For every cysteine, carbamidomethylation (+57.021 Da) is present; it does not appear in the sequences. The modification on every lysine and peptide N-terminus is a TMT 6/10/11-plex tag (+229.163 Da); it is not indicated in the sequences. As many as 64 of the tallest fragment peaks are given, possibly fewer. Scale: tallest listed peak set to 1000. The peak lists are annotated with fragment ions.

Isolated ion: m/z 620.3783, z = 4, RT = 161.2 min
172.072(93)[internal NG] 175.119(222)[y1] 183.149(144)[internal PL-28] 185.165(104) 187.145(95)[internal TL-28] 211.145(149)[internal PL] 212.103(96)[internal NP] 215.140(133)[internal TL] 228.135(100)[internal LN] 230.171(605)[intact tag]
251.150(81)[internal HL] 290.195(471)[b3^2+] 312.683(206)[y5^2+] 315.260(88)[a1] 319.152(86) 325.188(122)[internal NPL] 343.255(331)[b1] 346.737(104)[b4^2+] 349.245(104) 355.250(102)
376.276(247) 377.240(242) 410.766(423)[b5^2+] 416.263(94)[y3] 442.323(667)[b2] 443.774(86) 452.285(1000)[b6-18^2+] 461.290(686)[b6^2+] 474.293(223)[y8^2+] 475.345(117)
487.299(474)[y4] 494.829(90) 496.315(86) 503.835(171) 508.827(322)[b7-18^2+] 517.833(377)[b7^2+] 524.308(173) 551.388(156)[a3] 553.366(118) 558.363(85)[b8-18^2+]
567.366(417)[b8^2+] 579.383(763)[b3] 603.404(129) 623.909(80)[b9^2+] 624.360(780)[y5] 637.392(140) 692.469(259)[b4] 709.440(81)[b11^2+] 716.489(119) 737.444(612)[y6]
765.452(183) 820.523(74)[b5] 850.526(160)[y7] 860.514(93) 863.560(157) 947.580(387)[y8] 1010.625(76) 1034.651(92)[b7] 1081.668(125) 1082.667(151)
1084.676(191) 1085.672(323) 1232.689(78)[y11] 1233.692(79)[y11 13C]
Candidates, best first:
#1 LVHLQTLVLNGNPLLHAQLR - 0.99
Modifications: only the fixed ones | Elemental formula: C110[13C]4H193N32[15N]O28 | Calculated monoisotopic mass: 2477.4797 Da | Matched intensity: 77% | Backbone bonds with an ion: 17 of 19 | Protein: Protein flightless-1 homolog (FLII, Q13045) | Precursor neutral mass: 2477.484 Da | Stretches of unproven order: N10-G11, Q18-L19

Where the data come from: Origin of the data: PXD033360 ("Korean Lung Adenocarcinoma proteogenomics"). Organism of origin: Homo sapiens. Conditions of this sample: material: lung tissue; clinical group: never-smoker lung adenocarcinoma without EGFR or ALK alteration; extract: tryptic peptides, high-pH reversed-phase fraction, global proteome; fraction: 12. Digestion: trypsin. Spectra from Q Exactive, fragmentation method HCD.